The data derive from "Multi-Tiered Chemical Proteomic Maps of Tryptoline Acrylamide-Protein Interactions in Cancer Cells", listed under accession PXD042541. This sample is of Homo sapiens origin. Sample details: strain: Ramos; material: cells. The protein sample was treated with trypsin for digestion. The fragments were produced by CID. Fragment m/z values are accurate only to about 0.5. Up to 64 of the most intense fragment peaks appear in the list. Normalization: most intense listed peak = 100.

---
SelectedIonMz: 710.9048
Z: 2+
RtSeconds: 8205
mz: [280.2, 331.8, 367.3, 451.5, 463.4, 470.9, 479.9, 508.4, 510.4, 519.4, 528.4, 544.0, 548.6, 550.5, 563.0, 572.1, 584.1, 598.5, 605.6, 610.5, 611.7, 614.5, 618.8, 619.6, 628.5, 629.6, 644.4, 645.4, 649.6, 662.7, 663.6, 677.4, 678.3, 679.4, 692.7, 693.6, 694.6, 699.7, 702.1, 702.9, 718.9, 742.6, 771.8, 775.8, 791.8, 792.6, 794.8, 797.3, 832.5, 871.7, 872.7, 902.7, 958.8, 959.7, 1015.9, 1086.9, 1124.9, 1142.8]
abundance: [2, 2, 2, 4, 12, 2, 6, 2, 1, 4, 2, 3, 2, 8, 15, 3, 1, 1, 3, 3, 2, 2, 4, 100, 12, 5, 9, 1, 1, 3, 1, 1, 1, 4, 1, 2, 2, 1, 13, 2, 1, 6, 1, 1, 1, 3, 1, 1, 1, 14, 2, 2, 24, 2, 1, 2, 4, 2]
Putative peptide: [TMTpro]-GPGLLESPSIF
How sure: high, 99%
Molecular formula: C60[13C]7H106N12[15N]2O19 | Monoisotopic mass: 1419.7934 Da | Precursor error: +1.1 ppm | Share of listed intensity explained: 29% | Protein match: La-related protein 4B (LARP4B, Q92615) | Location: 428-438 | Species: Homo sapiens | Neutral mass: 1419.795 Da | Peptide ends: one end was not made by the enzyme
Ions assigned:
463.4,y(4)
550.5,y(5)
679.4,y(6)
702.1,precursor-H2O++
742.6,b(5)
792.6,y(7)
871.7,b(6)
872.7,b(6) 13C
958.8,b(7)
959.7,b(7) 13C
1124.9,b(9)-H2O